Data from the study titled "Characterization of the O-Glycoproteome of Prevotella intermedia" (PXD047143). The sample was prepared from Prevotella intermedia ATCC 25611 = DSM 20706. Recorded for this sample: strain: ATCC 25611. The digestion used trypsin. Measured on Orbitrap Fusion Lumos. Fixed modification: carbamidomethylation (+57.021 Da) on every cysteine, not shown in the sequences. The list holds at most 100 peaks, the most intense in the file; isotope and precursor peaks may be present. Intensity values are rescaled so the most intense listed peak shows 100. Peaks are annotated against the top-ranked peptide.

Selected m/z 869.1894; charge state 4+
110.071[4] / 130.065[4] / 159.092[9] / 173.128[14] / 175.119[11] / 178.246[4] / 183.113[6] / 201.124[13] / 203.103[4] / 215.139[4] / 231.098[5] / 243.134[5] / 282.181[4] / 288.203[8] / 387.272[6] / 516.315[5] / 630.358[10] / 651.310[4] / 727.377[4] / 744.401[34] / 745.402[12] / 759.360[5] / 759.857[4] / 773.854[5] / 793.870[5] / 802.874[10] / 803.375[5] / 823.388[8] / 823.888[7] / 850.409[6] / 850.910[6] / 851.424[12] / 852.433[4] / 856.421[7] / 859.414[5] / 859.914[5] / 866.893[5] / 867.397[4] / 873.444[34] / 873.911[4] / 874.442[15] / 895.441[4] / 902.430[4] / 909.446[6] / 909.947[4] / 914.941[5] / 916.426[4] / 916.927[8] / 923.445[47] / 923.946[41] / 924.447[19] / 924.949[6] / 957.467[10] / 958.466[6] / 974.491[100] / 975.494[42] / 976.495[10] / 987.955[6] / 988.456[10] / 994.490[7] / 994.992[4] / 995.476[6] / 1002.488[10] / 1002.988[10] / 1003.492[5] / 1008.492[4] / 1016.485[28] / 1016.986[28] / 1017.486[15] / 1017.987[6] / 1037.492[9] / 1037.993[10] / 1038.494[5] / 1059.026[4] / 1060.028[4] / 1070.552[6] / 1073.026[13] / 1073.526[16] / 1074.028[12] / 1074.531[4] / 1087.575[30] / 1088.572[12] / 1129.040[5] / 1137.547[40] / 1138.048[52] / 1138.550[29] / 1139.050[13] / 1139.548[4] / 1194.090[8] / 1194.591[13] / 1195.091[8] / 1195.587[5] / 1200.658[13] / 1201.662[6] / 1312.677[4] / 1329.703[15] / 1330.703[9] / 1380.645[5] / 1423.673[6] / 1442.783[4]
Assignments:
110.07: imm. H
159.09: imm. W
173.13: a2
175.12: y1
183.11: b2-H2O
201.12: b2
203.10: int(TE-CO)
215.14: int(IT)
231.10: int(TE)
243.13: int(IE)
282.18: b3-H2O
288.20: y2
387.27: y3
516.32: y4
630.36: y5
727.38: y6-NH3
744.40: y6
745.40: y6 iso1
759.36: b14++
759.86: b14++ iso1
793.87: b15-H2O++
802.87: b15++
803.38: b15++ iso1
850.41: b16-H2O++
850.91: b16-H2O++ iso1
851.42: b8
852.43: b8 iso1
856.42: y7-NH3
859.41: b16++
859.91: b16++ iso1
873.44: y7
874.44: y7 iso1
923.45: b17++
923.95: b17++ iso1
924.45: b17++ iso2
924.95: b17++ iso3
957.47: y8-NH3
958.47: y8-NH3 iso1
974.49: y8
975.49: y8 iso1
976.50: y8 iso2
1016.49: b18++
1016.99: b18++ iso1
1017.49: b18++ iso2
1017.99: b18++ iso3
1070.55: y9-NH3
1073.03: b19++
1073.53: b19++ iso1
1074.03: b19++ iso2
1074.53: b19++ iso3
1087.58: y9
1088.57: y9 iso1
1137.55: b20++
1138.05: b20++ iso1
1138.55: b20++ iso2
1139.05: b20++ iso3
1194.09: b21++
1194.59: b21++ iso1
1195.09: b21++ iso2
1195.59: b21++ iso3
1200.66: y10
1201.66: y10 iso1
1312.68: y11-NH3
1329.70: y11
1330.70: y11 iso1
1380.65: b13
1442.78: y12
Best candidate: VTVGEVEHPMTEAHSIQWIELITENNEVLR
Confidence: 0.99
Elemental formula: C152H241N41O50S
Monoisotopic mass: 3472.7297 Da
Precursor mass error: -0.3 ppm
Neutral mass: 3472.728 Da
Residues the ladder does not order: V1-T2, V3-H8, P9-A13